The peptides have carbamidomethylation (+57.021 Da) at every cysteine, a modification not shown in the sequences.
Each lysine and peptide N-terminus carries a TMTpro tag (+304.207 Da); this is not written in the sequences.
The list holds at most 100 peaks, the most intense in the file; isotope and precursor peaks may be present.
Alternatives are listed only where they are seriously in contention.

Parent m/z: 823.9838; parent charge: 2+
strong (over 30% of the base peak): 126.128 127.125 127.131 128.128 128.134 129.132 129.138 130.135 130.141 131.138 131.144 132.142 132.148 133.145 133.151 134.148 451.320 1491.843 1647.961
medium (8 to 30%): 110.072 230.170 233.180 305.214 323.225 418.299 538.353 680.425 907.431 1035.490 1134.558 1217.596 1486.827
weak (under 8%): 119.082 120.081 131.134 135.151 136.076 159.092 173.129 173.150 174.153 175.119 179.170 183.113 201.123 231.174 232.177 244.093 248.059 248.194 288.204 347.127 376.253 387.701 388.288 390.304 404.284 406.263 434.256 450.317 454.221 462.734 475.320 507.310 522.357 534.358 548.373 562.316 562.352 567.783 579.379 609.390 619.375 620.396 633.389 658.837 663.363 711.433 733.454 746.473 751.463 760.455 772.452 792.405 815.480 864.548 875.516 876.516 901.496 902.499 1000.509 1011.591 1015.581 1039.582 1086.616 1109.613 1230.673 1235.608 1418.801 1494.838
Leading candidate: LGSALEYASK [0.99]
Modified residues: only the fixed ones; Formula: C62[13C]14H125N13[15N]4O22; Calculated monoisotopic mass: 1645.9536 Da; Precursor error: -0.3 ppm; Matched intensity: 76%; Backbone bonds with an ion: 9 of 9; Protein: Collagen alpha-3(VI) chain isoform X1 (COL6A3, A0A9F5IM57); Protein positions: 1106-1115; Species: Python bivittatus; Peptide ends: one end was not made by the enzyme; Stretches of unproven order: none
Ions assigned:
126.128 → reporter
127.125 → reporter
127.131 → reporter
128.128 → reporter
128.134 → reporter
129.132 → reporter
129.138 → reporter
130.135 → reporter
130.141 → reporter
131.134 → reporter
131.138 → reporter
131.144 → reporter
132.142 → reporter
132.148 → reporter
133.145 → reporter
133.151 → reporter
134.148 → reporter
135.151 → reporter
136.076 → Imm-Y
305.214 → tag ion
390.304 → a1
418.299 → b1
451.320 → y1
475.320 → b2
534.358 → a3
538.353 → y2
562.352 → b3
609.390 → y3
633.389 → b4
746.473 → b5
772.452 → y4
875.516 → b6
901.496 → y5
1109.613 → b8

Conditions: The biological material was derived from Python bivittatus. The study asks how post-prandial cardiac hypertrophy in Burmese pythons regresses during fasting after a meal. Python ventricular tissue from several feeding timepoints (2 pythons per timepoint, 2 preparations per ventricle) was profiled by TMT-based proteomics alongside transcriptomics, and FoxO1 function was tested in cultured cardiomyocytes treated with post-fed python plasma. Sample conditions: material: heart ventricle tissue; mixed: pooled feeding timepoints (TMT multiplex). The digestion used trypsin. Acquisition was done on Q Exactive HF-X. The peak lists were processed by MaxQuant, which moves fragments of known charge to their 1+ m/z.